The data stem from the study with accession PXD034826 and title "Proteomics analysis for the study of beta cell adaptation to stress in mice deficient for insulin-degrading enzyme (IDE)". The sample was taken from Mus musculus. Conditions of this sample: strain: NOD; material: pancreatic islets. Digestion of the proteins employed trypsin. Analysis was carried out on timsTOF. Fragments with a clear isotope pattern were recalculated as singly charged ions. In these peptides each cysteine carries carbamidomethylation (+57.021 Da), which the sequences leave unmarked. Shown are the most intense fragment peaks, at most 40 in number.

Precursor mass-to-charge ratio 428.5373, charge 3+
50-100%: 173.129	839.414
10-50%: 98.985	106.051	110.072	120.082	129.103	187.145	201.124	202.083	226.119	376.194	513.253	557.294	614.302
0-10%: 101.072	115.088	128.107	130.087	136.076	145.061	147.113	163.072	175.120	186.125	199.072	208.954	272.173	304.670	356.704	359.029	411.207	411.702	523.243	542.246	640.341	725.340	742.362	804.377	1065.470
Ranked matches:
* SLEDPQTHSNR - firm
PTMs: none
Theoretical neutral mass: 1282.5902 Da
Error: -0.1 ppm
Matched intensity: 60%
Cleavages seen: 7 of 10
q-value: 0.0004
From protein: Heat shock protein HSP 90-beta (Hsp90ab1, P11499)
Observed mass: 1282.590 Da
Cleavage: one end was not made by the enzyme
Residues the ladder does not order: S1-L2, E3-D4, S9-N10
Interpreted peaks:
101.072: imm. Q
110.072: imm. H
173.129: a2
175.120: y1
201.124: b2
202.083: internal SN
226.119: internal PQ
376.194: y3
411.207: y7-H2O 2+
513.253: y4
542.246: b5
614.302: y5
725.340: y6-NH3
742.362: y6
839.414: y7
1065.470: y9-H2O